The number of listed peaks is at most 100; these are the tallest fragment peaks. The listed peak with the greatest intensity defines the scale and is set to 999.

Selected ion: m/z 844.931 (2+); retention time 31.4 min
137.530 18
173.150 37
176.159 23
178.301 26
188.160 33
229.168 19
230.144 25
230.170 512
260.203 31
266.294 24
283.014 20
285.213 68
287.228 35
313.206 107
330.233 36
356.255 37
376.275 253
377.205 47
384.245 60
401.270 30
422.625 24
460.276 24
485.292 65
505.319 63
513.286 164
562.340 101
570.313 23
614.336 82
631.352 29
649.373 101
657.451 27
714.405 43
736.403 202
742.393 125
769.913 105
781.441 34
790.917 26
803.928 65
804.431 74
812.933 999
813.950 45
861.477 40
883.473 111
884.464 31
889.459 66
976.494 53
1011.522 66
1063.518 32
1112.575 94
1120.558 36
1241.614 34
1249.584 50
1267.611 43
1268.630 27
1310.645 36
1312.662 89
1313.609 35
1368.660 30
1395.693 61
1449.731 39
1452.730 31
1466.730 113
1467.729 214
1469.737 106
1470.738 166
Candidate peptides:
1) (+229.16)-M(+15.99)AETQFSSGEK(+229.16), probability 99%
Calculated mass: 1687.8493 Da; Backbone bonds with an ion: 10 of 10; From protein: Caprin-1 (Caprin1, Q60865); Precursor neutral mass: 1687.847 Da; Specificity: one end was not made by the enzyme
Peak assignments: {"cleaved tag": 230.17, "y1": 376.28, "b1": 377.21, "b2-64": 384.25, "y2": 505.32, "b3-64": 513.29, "y3": 562.34, "b4-64": 614.34, "y4-18": 631.35, "y4": 649.37, "y5": 736.40, "b5-64": 742.39, "precursor-64(2+)": 812.93, "y6": 883.47, "b6-64": 889.46, "b7-64": 976.49, "y7": 1011.52, "y8": 1112.58, "y9": 1241.61, "b10-64": 1249.58, "y10": 1312.66}

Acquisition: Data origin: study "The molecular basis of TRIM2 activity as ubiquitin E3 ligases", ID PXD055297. Organisms in this study: Homo sapiens and Mus musculus. The sample: method: TMT isobaric labelling, high pH reversed-phase fractionation, nanoLC-MS/MS DDA; fraction: fraction 10. enzyme=trypsin. The spectra were recorded with HCD fragmentation.